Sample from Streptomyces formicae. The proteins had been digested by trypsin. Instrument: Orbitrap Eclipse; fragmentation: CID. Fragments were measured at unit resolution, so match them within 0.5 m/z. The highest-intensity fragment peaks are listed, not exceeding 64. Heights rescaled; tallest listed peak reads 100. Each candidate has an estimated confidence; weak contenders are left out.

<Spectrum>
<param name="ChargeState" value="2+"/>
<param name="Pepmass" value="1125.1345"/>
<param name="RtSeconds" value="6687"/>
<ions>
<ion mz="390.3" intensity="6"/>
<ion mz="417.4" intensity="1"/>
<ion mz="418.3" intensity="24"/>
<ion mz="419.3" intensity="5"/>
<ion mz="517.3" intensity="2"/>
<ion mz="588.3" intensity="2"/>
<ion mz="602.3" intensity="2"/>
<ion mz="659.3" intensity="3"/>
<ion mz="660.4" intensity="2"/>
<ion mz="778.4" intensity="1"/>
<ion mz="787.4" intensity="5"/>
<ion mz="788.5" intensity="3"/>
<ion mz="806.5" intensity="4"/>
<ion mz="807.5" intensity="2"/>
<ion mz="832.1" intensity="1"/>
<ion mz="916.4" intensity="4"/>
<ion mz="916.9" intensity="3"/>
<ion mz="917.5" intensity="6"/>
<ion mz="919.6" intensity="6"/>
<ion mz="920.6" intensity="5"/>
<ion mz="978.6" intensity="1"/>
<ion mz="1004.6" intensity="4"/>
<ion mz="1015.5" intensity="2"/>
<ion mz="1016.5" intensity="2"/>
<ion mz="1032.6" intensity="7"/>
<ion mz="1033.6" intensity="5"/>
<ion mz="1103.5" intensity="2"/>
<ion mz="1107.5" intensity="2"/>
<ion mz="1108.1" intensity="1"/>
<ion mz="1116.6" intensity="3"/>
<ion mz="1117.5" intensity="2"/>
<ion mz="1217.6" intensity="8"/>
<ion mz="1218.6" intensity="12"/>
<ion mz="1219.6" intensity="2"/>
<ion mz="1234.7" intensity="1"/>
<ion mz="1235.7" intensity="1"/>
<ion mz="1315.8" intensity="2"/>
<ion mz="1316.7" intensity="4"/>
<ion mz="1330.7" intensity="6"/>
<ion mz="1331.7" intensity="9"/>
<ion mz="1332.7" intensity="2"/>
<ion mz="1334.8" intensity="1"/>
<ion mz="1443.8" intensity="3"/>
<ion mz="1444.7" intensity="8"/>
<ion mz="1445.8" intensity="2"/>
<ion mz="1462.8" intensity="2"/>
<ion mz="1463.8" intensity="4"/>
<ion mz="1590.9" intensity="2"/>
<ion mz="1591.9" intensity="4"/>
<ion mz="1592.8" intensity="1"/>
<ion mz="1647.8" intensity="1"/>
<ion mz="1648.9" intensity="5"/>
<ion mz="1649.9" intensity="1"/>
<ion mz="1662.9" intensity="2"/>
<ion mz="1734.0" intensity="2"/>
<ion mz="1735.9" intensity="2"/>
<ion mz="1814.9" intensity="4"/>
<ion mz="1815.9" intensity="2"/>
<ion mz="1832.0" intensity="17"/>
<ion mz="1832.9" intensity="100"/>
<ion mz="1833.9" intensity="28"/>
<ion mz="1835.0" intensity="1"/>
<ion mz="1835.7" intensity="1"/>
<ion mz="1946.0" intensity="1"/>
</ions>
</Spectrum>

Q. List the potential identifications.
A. (tmtpro)-LPSGFLLTTVEQAAGWVR
Match confidence: 99%
Competing matches: n/a

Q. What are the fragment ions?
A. 517.3 is y4, 588.3 is y5, 787.4 is y7, 916.4 is y8, 1015.5 is y9, 1116.6 is y10, 1217.6 is y11, 1330.7 is y12, 1443.8 is y13, 1832.0 is y17, 418.3 is b1, 806.5 is b5, 919.6 is b6, 1032.6 is b7, 1234.7 is b9, 1462.8 is b11, 1814.9 is y17-NH3, 1315.8 is b10-H2O, 1316.7 is b10-NH3, 1444.7 is b11-H2O, 390.3 is a1, 1004.6 is a7, 419.3 is b1 isotope, 807.5 is b5 isotope, 920.6 is b6 isotope, 1033.6 is b7 isotope, 1117.5 is y10 isotope, 1235.7 is b9 isotope, 1445.8 is b11-H2O isotope, 1815.9 is y17-NH3 isotope

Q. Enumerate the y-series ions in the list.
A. y4, y5, y7, y8, y9, y10, y11, y12, y13 and y17.

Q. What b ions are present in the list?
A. b1, b5, b6, b7, b9 and b11.